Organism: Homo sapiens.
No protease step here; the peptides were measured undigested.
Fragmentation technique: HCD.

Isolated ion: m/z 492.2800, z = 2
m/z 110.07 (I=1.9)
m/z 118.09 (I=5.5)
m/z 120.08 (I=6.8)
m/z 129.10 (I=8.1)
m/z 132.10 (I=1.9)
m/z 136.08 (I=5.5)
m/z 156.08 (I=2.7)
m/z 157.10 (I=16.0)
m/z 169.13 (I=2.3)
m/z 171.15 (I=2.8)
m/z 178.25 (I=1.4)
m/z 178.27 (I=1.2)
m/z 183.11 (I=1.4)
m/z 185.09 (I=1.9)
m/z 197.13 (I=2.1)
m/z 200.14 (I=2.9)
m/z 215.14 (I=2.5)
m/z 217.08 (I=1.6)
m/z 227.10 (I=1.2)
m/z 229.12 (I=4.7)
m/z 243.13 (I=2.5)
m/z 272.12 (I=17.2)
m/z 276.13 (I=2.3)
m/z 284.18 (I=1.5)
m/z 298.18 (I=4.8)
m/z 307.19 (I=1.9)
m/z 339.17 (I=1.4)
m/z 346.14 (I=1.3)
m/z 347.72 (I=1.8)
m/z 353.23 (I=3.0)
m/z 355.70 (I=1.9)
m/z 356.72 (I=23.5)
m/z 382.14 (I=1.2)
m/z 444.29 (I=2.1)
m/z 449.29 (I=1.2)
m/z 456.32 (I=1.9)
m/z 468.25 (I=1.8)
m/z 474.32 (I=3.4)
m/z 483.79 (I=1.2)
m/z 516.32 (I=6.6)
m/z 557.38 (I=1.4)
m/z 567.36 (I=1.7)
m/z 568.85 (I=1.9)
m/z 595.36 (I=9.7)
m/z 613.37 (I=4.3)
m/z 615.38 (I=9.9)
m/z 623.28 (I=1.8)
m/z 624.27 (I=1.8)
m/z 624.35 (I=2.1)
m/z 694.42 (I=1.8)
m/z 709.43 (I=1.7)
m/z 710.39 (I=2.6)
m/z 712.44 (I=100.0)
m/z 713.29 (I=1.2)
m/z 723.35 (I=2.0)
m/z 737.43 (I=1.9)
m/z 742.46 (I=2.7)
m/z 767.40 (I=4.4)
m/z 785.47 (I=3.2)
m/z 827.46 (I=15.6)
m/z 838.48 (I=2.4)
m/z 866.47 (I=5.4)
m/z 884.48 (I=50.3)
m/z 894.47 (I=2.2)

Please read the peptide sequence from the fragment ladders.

The precursor, m/z 492.2800 with charge state 2+, has neutral mass 982.545 Da.

For the y series, read from the C-terminus and start from water plus a proton (19.018):
y1 118.09: +99.07 = V
y 516.32: +398.23 = a gap, not read here
y 615.38: +99.06 = V
y 712.44: +97.06 = P
y 827.46: +115.02 = D
y 884.48: +57.02 = G
The whole peptide (MH+) lies 99.07 above the last y ion, matching V

The b series is read from the N-terminus and starts from a proton (1.007):
b 157.10: +156.09 = a gap consistent with R, or G + V
b 272.12: +115.02 = D
b 737.43: +465.31 = a gap, not read here
b 866.47: +129.04 = E
Last b ion to whole peptide (MH+, less water): 99.07 = V

Joining the ladders at b 737.43 and y 516.32: 269.19 = a gap consistent with L/I + R

Sequence with mass gaps: VGDPV(269.19 Da)EV.

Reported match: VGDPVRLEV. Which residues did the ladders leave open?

269.19 Da is RL, whose residues add up to 269.185.
The peptide's calculated mass is 982.545 Da.

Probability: 99%
Labelled peaks: 118.09 is y1; 129.10 is a2; 157.10 is b2; 169.13 is int. PV-CO; 197.13 is int. PV; 215.14 is int. LE-CO; 229.12 is y2-H2O; 243.13 is int. LE; 272.12 is b3; 347.72 is y6-H2O++; 353.23 is int. PVR; 356.72 is y6++; 468.25 is int. DPVR; 516.32 is y4; 595.36 is int. PVRLE; 615.38 is y5; 709.43 is a7; 712.44 is y6; 737.43 is b7; 827.46 is y7; 838.48 is a8; 866.47 is b8; 884.48 is y8